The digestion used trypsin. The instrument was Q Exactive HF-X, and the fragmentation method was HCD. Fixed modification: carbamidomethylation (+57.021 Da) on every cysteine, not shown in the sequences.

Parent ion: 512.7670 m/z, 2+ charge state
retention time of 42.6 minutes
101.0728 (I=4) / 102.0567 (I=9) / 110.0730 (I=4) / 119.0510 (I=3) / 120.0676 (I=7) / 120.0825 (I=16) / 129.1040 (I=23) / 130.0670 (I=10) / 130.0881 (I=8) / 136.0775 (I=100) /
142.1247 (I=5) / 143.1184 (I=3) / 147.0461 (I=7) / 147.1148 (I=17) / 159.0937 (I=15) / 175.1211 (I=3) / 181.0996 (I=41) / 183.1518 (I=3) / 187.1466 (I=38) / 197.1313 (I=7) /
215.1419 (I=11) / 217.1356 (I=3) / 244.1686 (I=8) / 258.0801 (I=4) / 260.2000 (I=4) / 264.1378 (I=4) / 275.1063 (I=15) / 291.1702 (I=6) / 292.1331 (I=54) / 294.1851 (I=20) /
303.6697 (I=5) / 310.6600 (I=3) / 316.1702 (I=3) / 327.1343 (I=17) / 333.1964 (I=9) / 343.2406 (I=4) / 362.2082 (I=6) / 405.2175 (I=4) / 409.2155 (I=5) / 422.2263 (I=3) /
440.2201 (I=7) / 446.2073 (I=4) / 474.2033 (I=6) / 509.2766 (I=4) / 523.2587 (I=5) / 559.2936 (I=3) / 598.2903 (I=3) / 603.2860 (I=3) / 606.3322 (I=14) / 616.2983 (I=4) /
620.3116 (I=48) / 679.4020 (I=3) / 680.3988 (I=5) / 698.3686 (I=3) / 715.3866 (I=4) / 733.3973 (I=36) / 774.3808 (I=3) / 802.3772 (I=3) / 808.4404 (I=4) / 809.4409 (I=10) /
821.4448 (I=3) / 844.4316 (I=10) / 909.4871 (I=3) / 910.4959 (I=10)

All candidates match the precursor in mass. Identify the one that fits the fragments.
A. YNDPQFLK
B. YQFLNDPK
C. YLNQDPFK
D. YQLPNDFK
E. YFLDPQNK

D, YQLPNDFK. Matches among the b and y ions: 2 for A, 4 for B, 2 for C, 9 for D and 1 for E.

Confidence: secure
Fragment ions: 101.0728: imm(Q); 120.0825: imm(F); 129.1040: y(1)-H2O; 130.0881: y(1)-NH3; 136.0775: imm(Y); 147.1148: y(1); 264.1378: a(2); 275.1063: b(2)-NH3; 292.1331: b(2); 294.1851: y(2); 310.6600: y(5)++; 327.1343: internal PND; 405.2175: b(3); 409.2155: y(3); 422.2263: y(7)-H2O++; 440.2201: internal LPND; 474.2033: internal PNDF; 523.2587: y(4); 603.2860: y(5)-NH3; 620.3116: y(5); 715.3866: y(6)-H2O; 733.3973: y(6); 844.4316: y(7)-NH3